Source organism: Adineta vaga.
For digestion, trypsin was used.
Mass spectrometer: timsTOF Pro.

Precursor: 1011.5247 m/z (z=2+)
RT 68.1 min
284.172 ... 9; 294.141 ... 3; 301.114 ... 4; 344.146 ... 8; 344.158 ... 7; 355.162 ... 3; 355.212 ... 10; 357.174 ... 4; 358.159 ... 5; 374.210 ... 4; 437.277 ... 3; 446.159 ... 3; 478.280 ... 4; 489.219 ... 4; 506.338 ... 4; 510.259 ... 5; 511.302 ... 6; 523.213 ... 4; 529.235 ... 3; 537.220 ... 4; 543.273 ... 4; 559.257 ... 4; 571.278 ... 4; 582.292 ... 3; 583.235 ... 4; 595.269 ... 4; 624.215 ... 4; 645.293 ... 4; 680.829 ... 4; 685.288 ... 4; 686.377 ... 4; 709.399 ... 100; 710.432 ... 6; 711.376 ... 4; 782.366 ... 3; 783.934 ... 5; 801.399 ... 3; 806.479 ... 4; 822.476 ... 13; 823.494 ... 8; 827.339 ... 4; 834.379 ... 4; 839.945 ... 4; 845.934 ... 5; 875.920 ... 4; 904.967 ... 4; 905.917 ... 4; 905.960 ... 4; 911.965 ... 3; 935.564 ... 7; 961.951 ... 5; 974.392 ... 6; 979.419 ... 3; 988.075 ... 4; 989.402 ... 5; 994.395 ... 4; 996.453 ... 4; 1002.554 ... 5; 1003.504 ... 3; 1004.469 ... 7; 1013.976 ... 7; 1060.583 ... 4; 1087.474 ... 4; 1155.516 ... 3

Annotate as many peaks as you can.
284.17 y2 +HK, 355.21 y3 +A, 511.30 y5 +GV, 709.40 y7 +PT, 822.48 y8 +I, 935.56 y9 +L, 839.95 y16(2+), 344.15 b3 +DVE, 571.28 b5 +LN, 974.39 b9, 1087.47 b10 +I, 357.17 internal ELN

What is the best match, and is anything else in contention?
DVELNAGDC[+57.0215]ILIPTGVAHK
Estimated probability: 99%

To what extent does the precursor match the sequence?
The calculated m/z is 1011.5199, so the error is +4.8 ppm.

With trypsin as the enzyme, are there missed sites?
Missed cleavages: none.

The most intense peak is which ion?
m/z 709.399 is labelled y7, which refers to the last 7 residues (PTGVAHK), charge 1+.